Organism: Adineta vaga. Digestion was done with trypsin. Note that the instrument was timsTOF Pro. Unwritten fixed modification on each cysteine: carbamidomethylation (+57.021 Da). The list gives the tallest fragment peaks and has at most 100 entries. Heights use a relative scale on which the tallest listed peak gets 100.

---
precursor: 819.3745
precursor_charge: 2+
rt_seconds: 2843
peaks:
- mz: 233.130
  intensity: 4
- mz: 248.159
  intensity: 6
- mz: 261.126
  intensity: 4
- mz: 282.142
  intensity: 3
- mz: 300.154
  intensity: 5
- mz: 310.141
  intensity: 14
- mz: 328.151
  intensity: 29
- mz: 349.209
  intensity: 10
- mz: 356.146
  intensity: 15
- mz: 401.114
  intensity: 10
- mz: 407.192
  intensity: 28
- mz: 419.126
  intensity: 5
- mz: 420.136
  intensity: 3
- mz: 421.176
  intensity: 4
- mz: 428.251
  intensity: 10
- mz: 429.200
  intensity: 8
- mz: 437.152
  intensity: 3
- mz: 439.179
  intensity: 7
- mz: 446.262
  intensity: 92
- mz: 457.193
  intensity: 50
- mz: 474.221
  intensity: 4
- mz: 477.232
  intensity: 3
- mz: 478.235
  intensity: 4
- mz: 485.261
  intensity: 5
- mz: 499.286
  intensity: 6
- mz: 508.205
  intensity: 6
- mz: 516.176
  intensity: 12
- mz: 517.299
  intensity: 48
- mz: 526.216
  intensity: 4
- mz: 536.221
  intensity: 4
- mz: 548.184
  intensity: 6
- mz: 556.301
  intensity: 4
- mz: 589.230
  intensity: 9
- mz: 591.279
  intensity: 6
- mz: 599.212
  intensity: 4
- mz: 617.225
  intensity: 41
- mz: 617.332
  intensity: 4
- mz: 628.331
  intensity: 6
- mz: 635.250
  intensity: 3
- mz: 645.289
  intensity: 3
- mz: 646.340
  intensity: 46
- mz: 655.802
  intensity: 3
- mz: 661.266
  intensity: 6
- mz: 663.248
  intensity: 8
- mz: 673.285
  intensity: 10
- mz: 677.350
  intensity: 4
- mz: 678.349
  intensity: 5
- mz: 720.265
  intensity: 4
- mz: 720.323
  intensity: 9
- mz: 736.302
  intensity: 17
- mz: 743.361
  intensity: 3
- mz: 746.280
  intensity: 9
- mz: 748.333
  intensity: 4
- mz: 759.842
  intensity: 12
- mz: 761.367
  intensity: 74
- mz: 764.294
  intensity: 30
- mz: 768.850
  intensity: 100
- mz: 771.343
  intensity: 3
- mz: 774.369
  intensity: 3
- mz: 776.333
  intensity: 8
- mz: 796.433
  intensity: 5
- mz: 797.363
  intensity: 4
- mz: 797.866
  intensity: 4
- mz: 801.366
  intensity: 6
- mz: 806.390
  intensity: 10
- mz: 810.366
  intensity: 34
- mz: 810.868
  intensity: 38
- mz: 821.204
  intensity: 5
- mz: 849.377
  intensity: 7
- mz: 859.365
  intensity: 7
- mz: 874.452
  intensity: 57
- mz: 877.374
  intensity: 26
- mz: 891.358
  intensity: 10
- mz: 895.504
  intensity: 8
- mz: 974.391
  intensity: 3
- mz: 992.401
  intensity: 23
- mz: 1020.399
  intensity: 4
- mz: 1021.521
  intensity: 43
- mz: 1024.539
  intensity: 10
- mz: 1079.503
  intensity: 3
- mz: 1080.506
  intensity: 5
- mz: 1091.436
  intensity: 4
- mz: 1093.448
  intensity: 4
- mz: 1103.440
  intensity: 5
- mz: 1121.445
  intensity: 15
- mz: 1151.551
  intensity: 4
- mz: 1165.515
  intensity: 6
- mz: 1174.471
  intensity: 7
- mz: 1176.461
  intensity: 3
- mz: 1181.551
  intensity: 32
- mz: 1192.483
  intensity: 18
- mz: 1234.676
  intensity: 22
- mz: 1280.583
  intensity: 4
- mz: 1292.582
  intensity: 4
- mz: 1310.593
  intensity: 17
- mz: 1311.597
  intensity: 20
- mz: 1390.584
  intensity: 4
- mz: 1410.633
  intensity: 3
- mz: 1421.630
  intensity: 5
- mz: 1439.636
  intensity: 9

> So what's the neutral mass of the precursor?
The value is 1636.734 Da, the product of (m/z − 1.00728) and 2.

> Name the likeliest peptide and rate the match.
TPEECFLDEAPTTK (confidence 0.99)

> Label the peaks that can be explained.
248.16 is y2; 300.15 is a3; 310.14 is b3-H2O; 328.15 is b3; 349.21 is y3; 356.15 is internal PEE; 401.11 is internal EEC-H2O; 419.13 is internal EEC; 428.25 is y4-H2O; 429.20 is a4; 437.15 is internal ECF; 439.18 is b4-H2O; 446.26 is y4; 457.19 is b4; 499.29 is y5-H2O; 516.18 is internal PEEC; 517.30 is y5; 536.22 is internal CFLD; 589.23 is a5; 591.28 is y10++; 599.21 is b5-H2O; 617.23 is b5; 628.33 is y6-H2O; 646.34 is y6; 655.80 is y11++; 663.25 is internal PEECF; 720.32 is y12++; 736.30 is a6; 743.36 is y7-H2O; 746.28 is b6-H2O; 759.84 is y13-H2O++; 761.37 is y7; 764.29 is b6; 768.85 is y13++; 776.33 is internal PEECFL; 810.37 is precursor-H2O++; 810.87 is precursor-H2O++ isotope; 849.38 is a7; 859.37 is b7-H2O; 874.45 is y8; 877.37 is b7; 974.39 is b8-H2O; 992.40 is b8; 1021.52 is y9; 1093.45 is a9; 1103.44 is b9-H2O; 1121.45 is b9; 1174.47 is b10-H2O; 1181.55 is y10; 1192.48 is b10; 1292.58 is y11-H2O; 1310.59 is y11; 1311.60 is y11 isotope; 1390.58 is b12; 1421.63 is y12-H2O; 1439.64 is y12
Probable co-eluting peptide: LLEEACIETVDSQK [z=2] - 477.23 is y4; 485.26 is b4; 556.30 is b5; 677.35 is y6; 806.39 is y7; 1079.50 is y9